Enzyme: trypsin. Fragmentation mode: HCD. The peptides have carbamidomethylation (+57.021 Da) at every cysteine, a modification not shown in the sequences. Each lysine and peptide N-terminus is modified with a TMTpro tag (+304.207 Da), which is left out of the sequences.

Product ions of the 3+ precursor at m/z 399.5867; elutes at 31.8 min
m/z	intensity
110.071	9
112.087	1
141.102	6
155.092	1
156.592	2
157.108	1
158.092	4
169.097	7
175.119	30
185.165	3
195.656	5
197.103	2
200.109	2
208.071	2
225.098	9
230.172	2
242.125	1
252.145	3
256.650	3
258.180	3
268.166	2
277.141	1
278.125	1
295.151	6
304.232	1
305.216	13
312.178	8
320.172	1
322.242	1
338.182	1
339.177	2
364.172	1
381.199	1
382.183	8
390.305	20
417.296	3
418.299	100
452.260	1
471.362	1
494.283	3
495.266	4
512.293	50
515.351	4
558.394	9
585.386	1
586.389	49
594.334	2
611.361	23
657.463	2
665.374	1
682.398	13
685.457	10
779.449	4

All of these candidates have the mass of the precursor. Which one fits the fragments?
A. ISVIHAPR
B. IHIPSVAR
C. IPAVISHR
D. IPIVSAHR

Pick C, IPAVISHR. Series b and y, matched ions: 3 for A, 3 for B, 13 for C and 7 for D.

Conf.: very strong, 99%
Ions assigned: 110.07 imm. H; 112.09 imm. R-17; 141.10 PA-28 internal; 156.59 y2^2; 157.11 y1-18; 158.09 y1-17; 169.10 PA internal; 175.12 y1; 197.10 SH-28 internal; 200.11 y3^2; 225.10 SH internal; 256.65 y4^2; 268.17 PAV internal; 295.15 y2-17; 305.22 cleaved tag; 312.18 y2; 320.17 ISH-18 internal; 338.18 ISH internal; 381.20 y3-18; 382.18 y3-17; 390.31 a1; 418.30 b1; 494.28 y4-18; 495.27 y4-17; 512.29 y4; 515.35 b2; 558.39 a3; 586.39 b3; 594.33 y5-17; 611.36 y5; 657.46 a4; 665.37 y6-17; 682.40 y6; 685.46 b4; 779.45 y7